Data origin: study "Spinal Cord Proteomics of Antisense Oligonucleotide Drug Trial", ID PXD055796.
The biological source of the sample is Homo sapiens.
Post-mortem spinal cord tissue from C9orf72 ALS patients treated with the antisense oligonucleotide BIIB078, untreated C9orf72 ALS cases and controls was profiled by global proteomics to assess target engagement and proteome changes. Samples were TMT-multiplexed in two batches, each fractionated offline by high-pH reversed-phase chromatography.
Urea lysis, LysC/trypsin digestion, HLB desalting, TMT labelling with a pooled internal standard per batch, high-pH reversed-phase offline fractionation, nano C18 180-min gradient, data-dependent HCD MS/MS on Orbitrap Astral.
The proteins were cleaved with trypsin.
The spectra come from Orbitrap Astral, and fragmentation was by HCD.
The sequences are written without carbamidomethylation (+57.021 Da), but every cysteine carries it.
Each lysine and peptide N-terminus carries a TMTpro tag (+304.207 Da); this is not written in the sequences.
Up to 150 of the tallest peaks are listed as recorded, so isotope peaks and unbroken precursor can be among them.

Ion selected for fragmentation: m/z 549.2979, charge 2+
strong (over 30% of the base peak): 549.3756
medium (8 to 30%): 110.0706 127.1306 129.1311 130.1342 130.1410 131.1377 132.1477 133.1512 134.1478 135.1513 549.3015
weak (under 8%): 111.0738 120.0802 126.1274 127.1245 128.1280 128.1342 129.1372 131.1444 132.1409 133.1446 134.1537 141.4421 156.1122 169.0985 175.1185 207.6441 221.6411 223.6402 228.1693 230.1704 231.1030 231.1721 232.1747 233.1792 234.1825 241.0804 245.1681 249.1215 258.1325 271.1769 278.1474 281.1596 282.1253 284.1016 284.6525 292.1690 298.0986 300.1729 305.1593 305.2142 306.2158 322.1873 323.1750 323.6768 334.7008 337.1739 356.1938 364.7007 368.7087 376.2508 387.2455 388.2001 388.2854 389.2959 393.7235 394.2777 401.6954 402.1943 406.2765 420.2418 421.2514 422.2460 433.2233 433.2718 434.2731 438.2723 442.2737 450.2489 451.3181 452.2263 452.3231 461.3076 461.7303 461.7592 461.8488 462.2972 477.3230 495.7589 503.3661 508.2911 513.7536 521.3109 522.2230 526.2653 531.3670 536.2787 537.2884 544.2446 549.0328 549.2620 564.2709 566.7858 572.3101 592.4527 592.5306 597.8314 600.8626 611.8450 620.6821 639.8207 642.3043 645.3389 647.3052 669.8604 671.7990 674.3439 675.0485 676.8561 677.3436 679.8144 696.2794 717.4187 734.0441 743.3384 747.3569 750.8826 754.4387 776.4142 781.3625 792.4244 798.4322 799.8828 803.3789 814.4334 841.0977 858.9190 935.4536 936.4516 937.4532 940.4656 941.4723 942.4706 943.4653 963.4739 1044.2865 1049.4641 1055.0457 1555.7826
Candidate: AEGDVFR (about even)
Interpreted peaks: [(120.0802, "Imm-F"), (126.1274, "reporter"), (127.1245, "reporter"), (127.1306, "reporter"), (128.1280, "reporter"), (128.1342, "reporter"), (129.1311, "reporter"), (129.1372, "reporter"), (130.1342, "reporter"), (130.1410, "reporter"), (131.1377, "reporter"), (131.1444, "reporter"), (132.1409, "reporter"), (132.1477, "reporter"), (133.1446, "reporter"), (133.1512, "reporter"), (134.1478, "reporter"), (134.1537, "reporter"), (135.1513, "reporter"), (175.1185, "y1"), (305.1593, "y2-NH3"), (305.2142, "cleaved tag"), (306.2158, "cleaved tag M+1"), (322.1873, "y2"), (376.2508, "b1"), (421.2514, "y3"), (536.2787, "y4"), (549.3015, "parent++"), (677.3436, "b4"), (776.4142, "b5")]